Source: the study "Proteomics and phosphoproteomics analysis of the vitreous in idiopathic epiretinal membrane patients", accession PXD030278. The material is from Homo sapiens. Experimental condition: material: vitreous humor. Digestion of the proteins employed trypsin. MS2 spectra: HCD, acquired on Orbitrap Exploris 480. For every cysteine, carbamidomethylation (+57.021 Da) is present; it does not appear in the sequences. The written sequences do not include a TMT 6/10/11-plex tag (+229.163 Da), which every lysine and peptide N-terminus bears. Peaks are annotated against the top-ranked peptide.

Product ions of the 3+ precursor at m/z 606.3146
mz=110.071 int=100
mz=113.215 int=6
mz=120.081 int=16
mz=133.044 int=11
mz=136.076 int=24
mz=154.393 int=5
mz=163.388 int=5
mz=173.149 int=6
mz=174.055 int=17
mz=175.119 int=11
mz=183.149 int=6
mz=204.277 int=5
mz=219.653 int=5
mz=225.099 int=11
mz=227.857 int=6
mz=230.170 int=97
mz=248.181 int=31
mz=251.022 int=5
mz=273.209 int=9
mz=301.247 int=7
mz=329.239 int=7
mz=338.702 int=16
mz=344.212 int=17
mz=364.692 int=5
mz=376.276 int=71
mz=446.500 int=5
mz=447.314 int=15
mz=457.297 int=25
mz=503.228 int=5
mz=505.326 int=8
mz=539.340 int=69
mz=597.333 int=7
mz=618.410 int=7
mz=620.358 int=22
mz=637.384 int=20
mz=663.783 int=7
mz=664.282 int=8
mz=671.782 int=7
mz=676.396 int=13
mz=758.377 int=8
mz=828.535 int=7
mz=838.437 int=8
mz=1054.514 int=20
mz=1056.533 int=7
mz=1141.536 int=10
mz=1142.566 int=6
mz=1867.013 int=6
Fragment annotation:
mz,ion
110.071,imm. H
136.076,imm. Y
225.099,internal SH
230.170,tag ion
338.702,y3(2+)
344.212,b1
376.276,y1
457.297,b2
539.340,y2
620.358,b3
676.396,y3
838.437,b4
1054.514,b6
1141.536,b7
Ranking:
- NLYW[+31.9898]TDSHYK 0.90
Mods: dioxidation on W4; Molecular formula: C78[13C]8H123N17[15N]2O24; Mass error: +1.2 ppm; Protein match: Low-density lipoprotein receptor-related protein 2 (LRP2, P98164); Organism: Homo sapiens